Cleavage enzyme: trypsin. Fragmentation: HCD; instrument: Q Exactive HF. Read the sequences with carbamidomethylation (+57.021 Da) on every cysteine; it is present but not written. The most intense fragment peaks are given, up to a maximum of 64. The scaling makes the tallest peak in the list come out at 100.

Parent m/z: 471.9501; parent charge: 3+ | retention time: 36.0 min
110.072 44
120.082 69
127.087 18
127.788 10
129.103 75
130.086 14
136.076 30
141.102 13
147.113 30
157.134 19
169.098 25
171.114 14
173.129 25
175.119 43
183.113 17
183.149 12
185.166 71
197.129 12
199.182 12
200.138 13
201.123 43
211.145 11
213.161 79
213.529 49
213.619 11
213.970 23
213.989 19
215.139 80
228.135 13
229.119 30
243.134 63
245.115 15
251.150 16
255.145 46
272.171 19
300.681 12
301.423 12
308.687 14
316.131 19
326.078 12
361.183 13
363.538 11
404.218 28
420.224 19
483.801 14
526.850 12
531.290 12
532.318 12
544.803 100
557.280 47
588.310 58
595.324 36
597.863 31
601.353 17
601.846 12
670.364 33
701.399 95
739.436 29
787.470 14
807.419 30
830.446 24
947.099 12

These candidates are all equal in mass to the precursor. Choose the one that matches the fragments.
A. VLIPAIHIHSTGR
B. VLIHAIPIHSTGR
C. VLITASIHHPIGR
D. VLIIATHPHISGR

The answer is A. b and y ions with a match: 9 for A, 7 for B, 4 for C and 4 for D.

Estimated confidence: 0.99
Fragment matches: 110.072 is imm H, 175.119 is y1, 185.166 is a2, 213.161 is b2, 363.538 is y10^3, 404.218 is y7^2, 420.224 is y4, 532.318 is b10-H2O^2, 544.803 is y10^2, 557.280 is y5, 601.353 is y11^2, 670.364 is y6, 807.419 is y7